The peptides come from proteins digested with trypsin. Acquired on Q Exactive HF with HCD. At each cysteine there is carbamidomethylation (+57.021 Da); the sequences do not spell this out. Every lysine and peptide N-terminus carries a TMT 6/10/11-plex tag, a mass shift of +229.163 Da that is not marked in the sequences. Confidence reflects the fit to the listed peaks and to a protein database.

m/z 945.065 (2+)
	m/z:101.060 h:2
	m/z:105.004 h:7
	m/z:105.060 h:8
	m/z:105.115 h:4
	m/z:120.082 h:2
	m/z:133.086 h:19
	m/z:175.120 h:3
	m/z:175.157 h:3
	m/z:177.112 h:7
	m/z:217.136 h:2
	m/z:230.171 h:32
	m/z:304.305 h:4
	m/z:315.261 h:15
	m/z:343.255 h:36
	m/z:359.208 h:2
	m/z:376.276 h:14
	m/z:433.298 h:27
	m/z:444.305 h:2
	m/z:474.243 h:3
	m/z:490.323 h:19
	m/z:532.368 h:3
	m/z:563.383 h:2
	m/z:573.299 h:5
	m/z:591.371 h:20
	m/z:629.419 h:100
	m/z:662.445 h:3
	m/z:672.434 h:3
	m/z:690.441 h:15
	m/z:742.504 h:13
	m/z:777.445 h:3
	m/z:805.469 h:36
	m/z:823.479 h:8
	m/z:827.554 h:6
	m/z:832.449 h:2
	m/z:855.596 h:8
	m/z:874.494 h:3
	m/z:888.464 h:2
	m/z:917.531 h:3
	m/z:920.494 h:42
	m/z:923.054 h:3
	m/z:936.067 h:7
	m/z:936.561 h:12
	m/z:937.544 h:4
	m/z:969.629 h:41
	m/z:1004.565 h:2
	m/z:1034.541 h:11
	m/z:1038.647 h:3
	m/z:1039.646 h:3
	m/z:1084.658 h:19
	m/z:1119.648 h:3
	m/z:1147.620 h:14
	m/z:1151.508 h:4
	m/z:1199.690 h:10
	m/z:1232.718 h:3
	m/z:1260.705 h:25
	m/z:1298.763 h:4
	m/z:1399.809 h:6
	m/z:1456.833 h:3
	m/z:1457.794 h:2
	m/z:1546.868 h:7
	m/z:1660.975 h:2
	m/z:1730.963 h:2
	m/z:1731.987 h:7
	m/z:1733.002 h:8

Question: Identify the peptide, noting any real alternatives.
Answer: IFTVDN[+0.9840]NLLPVGK
Chance of being right: 99%
Other candidates: nothing close

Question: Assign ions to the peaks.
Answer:
120.082,F immonium
230.171,intact tag
315.261,a1
343.255,b1
376.276,y1
433.298,y2
490.323,b2
532.368,y3
591.371,b3
629.419,y4
662.445,a4
672.434,b4-H2O
690.441,b4
742.504,y5
805.469,b5
855.596,y6
920.494,b6
969.629,y7
1034.541,b7
1084.658,y8
1147.620,b8
1199.690,y9
1232.718,a9
1260.705,b9
1298.763,y10
1399.809,y11
1456.833,b11
1546.868,y12

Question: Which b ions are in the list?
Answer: b1, b2, b3, b4, b5, b6, b7, b8, b9 and b11.

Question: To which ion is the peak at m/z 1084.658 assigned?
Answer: The ion y8 accounts for m/z 1084.658: the last 8 residues (NNLLPVGK), charge 1+.